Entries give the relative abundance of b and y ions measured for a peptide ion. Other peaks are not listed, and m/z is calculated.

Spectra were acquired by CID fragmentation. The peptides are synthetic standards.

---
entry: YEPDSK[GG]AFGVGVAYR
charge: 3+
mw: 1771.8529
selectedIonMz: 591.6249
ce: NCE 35
Mz: [293.113,332.692,338.182,361.203,409.219,417.685,434.737,505.193,508.288,526.738,555.249,565.309,604.783,633.293,634.841,664.378,682.828,692.354,718.346,721.399,740.881,799.878,834.363,868.468,905.400]
intensity: [24,2,4,2,7,2,2,3,8,5,3,31,8,11,4,8,5,1,4,12,100,1,4,2,2]
annotation: ["b2","y6++","y2","y7++","y3","b6++","y8++","b4","y4","b8++","b9++","y5","b10++","b11++","y11++","y6","b12++","y12++","b13++","y7","y13++","b14++","b6","y8","b7"]

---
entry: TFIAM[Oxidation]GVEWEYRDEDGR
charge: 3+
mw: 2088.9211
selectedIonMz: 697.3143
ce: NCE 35
Mz: [232.140,249.123,362.207,433.245,455.704,476.210,520.226,580.280,591.237,613.265,637.301,677.787,727.321,736.370,755.831,829.349,865.412,921.410,929.901,1039.444]
intensity: [3,10,6,2,2,1,2,2,2,5,1,12,4,2,22,26,71,100,8,1]
annotation: ["y2","b2","b3","b4","y7++","y4","y8++","b5","y5","y9++","b6","y10++","y11++","b7","y12++","y13++","b8","y15++","b15++","y8"]

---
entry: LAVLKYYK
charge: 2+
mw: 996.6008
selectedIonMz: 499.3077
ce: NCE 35
Mz: [147.113,185.128,263.192,284.197,301.171,310.176,344.723,357.713,397.281,407.247,426.255,442.766,473.239,525.376,601.334,688.439,714.419,813.487,851.503,884.524]
intensity: [3,25,2,17,2,6,1,2,6,100,2,57,23,2,29,6,48,51,15,12]
annotation: ["y1","b2","b5++","b3","y4++","y2","b6++","y5++","b4","y6++","b7++","y7++","y3","b5","y4","b6","y5","y6","b7","y7"]

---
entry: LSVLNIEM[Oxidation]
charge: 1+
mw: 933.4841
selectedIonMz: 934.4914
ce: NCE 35
Mz: [295.096,300.192,408.180,413.276,522.223,527.319,635.307,640.403,734.375,769.445,821.407]
intensity: [12,2,16,6,56,36,54,100,56,75,4]
annotation: ["y2","b3","y3","b4","y4","b5","y5","b6","y6","b7","y7"]

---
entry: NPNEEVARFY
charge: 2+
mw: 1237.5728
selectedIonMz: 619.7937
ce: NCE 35
Mz: [182.081,212.103,326.146,329.150,455.188,455.723,485.251,514.246,529.257,556.288,562.772,584.231,655.356,683.299,754.337,784.399,910.438,913.441,1027.484,1057.506]
intensity: [3,7,4,31,11,38,34,13,55,46,100,11,34,13,11,38,41,42,12,8]
annotation: ["y1","b2","b3","y2","b4","b8++","y3","y8++","b9++","y4","y9++","b5","y5","b6","b7","y6","b8","y7","y8","b9"]

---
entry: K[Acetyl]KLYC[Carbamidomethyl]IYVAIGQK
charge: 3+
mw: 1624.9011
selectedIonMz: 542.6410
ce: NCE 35
Mz: [258.661,275.171,299.208,308.195,332.193,368.197,389.727,412.292,424.739,445.277,446.269,506.270,516.314,526.284,555.804,575.355,591.323,607.816,615.382,647.865,664.358,676.376,735.386,740.405,778.446,848.470,891.530,1011.533,1181.639]
intensity: [2,2,5,8,29,26,37,3,62,33,9,100,88,5,44,5,50,2,80,31,2,10,22,19,83,43,9,12,3]
annotation: ["y5++","y2","b2","y6++","y3","b5++","y7++","b3","b6++","y4","y8++","b7++","y5","y9++","b8++","b4","b9++","y10++","y6","b10++","y11++","b11++","b5","b12++","y7","b6","y8","b7","b9"]